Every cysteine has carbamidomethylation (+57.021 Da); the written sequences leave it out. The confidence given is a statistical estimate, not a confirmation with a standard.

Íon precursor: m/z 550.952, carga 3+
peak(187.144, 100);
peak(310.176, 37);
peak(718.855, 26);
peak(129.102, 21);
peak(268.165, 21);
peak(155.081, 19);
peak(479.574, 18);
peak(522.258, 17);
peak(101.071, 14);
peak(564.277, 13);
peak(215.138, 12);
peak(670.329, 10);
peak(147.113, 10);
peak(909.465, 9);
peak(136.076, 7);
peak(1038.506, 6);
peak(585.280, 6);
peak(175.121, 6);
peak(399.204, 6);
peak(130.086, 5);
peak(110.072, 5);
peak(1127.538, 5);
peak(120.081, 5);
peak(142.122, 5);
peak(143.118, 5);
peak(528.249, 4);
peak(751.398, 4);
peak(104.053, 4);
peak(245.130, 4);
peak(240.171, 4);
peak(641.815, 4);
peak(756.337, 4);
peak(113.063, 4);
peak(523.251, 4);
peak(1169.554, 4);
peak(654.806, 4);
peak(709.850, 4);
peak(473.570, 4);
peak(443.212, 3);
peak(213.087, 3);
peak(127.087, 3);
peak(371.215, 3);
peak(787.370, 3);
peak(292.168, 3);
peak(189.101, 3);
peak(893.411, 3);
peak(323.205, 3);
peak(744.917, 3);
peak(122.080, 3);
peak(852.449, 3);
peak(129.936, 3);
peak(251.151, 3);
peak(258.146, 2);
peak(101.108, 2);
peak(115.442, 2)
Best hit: TIPGLMEGTTKPDYK (0.99)
Modified residues: none
Elemental formula: C73H119N17O24S
Theoretical neutral mass: 1649.8335 Da
Backbone bonds with an ion: 11 of 14
Observed mass: 1649.834 Da
Order taken from the database: T1-I2, T10-K11, P12-D13
Matched peaks: 101.108 [immonium K], 104.053 [immonium M], 127.087 [int(PG-CO)], 129.102 [y1-H2O], 130.086 [y1-NH3], 136.076 [immonium Y], 147.113 [y1], 155.081 [int(PG)], 187.144 [a2], 213.087 [int(PD)], 215.138 [b2], 245.130 [int(LM)], 268.165 [int(IPG)], 292.168 [y2-H2O], 310.176 [y2], 399.204 [int(PGLM)], 479.574 [y13³⁺], 522.258 [y4], 528.249 [int(PGLME)], 585.280 [y10²⁺], 641.815 [y11²⁺], 670.329 [y12²⁺], 709.850 [y13-H2O²⁺], 718.855 [y13²⁺], 751.398 [y6], 852.449 [y7], 909.465 [y8], 1038.506 [y9], 1169.554 [y10]

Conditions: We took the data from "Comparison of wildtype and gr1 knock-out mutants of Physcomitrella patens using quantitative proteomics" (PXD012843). The analysed material came from Physcomitrium patens. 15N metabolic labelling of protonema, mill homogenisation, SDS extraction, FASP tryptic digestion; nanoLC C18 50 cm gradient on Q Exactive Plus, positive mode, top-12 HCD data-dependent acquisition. Conditions of this sample: material: protonema; treatment: high light; time: 1 h; mixed genotypes: wild type background (plastid roGFP2 sensor line) and gr1 knockout. Proteins were digested with trypsin. The method of fragmentation was HCD.